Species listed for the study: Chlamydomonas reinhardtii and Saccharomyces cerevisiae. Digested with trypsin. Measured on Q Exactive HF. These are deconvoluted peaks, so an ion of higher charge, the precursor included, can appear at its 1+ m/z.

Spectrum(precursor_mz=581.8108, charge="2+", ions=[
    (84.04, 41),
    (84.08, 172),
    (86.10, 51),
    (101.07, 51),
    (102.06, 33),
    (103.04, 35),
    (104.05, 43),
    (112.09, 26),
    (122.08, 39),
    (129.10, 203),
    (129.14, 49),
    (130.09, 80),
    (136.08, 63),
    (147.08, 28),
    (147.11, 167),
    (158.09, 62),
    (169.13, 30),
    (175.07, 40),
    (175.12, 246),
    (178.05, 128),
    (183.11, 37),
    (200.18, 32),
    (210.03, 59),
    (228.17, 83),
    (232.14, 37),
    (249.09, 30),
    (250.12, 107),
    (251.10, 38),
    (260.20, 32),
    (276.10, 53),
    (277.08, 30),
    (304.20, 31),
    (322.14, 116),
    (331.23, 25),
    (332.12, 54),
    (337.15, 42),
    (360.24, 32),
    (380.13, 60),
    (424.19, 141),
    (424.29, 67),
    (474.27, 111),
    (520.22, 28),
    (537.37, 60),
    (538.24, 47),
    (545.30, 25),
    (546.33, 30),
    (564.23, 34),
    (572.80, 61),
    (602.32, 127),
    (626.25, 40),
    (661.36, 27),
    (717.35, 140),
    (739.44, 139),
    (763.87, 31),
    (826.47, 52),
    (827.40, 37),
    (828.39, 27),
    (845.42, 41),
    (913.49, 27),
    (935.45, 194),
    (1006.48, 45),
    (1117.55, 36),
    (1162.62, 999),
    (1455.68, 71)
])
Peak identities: none
Shortlist: no confident match
Observed mass: 1161.607 Da